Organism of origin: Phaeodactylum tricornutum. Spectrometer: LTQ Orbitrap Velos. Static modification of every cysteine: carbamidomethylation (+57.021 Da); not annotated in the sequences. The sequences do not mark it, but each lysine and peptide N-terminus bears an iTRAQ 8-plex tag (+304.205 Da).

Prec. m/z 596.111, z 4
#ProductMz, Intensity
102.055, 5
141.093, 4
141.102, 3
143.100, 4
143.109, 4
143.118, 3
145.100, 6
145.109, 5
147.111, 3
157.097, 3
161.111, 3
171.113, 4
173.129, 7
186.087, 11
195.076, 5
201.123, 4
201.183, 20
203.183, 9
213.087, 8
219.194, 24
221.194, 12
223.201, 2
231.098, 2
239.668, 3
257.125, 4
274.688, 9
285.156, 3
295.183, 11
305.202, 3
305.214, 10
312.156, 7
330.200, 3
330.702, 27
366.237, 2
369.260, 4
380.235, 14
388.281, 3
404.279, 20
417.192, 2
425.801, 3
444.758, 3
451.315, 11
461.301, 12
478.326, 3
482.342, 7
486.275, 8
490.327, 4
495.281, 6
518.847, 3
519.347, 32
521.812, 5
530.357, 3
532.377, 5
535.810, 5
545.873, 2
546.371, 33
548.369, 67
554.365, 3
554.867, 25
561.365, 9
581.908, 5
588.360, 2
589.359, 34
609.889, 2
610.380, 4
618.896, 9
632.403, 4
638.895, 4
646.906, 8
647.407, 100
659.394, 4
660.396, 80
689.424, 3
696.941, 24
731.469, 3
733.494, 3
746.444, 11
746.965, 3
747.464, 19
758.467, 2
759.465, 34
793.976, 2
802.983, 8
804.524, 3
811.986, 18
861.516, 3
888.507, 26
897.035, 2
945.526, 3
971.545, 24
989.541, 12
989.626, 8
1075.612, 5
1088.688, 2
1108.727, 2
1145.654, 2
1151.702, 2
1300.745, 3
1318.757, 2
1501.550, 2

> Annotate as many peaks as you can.
mz,ion
451.315,y1 +K
548.369,y2 +P
274.688,y2^2+
519.347,y4^2+ +GK
1108.727,y5 +A
554.867,y5^2+
618.896,y6^2+ +Q
647.407,y7^2+ +G
696.941,y8^2+ +V
747.464,y9^2+ +T
811.986,y10^2+ +E
861.516,y11^2+ +V
897.035,y12^2+ +A
404.279,b1 +V
461.301,b2 +G
589.359,b3 +Q
660.396,b4 +A
759.465,b5 +V
888.507,b6 +E
530.357,y2-18
610.380,y6-17^2+
638.895,y7-17^2+
802.983,y10-18^2+
971.545,b7-18
561.365,a3
632.403,a4
731.469,a5
143.118,internal AV-28
157.097,internal VG
171.113,internal AV
173.129,internal TV-28
186.087,internal GQ
201.123,internal TV
213.087,internal ET-18
231.098,internal ET
257.125,internal GQA
285.156,internal VGQ
490.327,internal GK
689.424,internal QAGK
102.055,immonium E
305.214,intact tag

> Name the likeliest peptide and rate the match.
VGQAVETVGQAGKPK - firm

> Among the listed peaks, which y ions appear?
y1, y2, y4, y5, y6, y7, y8, y9, y10, y11 and y12.

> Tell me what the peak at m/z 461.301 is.
Peak at m/z 461.301, assigned b2: the first 2 residues (VG), charge 1+.

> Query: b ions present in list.
b1, b2, b3, b4, b5 and b6.